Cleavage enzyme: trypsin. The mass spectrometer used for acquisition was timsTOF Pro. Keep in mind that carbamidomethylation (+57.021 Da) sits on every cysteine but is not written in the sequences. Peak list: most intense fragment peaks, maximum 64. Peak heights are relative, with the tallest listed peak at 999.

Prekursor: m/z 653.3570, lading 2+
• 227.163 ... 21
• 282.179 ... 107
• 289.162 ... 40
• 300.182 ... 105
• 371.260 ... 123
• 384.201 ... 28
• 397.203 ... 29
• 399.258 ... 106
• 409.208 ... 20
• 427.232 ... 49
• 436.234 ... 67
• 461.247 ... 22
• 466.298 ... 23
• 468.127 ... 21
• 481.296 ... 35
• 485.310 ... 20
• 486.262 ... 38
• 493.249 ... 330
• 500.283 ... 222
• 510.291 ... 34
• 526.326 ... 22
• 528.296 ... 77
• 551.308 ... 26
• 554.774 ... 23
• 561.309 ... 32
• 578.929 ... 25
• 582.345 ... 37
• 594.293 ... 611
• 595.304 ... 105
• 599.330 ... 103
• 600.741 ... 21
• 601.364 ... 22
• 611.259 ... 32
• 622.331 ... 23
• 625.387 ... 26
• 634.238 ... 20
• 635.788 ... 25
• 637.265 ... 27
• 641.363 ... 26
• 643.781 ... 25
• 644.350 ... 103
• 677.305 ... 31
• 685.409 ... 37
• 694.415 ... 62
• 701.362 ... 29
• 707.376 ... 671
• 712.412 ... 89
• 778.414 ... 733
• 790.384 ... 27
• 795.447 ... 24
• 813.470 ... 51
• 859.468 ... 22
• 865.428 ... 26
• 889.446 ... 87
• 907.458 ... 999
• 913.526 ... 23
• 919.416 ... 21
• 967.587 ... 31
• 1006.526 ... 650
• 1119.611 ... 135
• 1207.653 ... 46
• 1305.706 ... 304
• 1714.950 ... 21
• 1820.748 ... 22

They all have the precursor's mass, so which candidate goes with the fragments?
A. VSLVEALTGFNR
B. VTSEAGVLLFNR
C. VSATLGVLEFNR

Option: A; peptide: VSLVEALTGFNR. Matched b and y fragment ions: 14 for A, 2 for B and 3 for C.

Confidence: 0.99
Assignments: [(282.18, "b3-H2O"), (289.16, "y2"), (371.26, "a4"), (399.26, "b4"), (436.23, "y3"), (493.25, "y4"), (510.29, "b5-H2O"), (528.30, "b5"), (551.31, "y10-H2O^2+"), (594.29, "y5"), (595.30, "y11-NH3^2+"), (599.33, "b6"), (644.35, "precursor-H2O^2+"), (694.42, "b7-H2O"), (707.38, "y6"), (712.41, "b7"), (778.41, "y7"), (795.45, "b8-H2O"), (813.47, "b8"), (889.45, "y8-H2O"), (907.46, "y8"), (1006.53, "y9"), (1119.61, "y10"), (1305.71, "precursor")]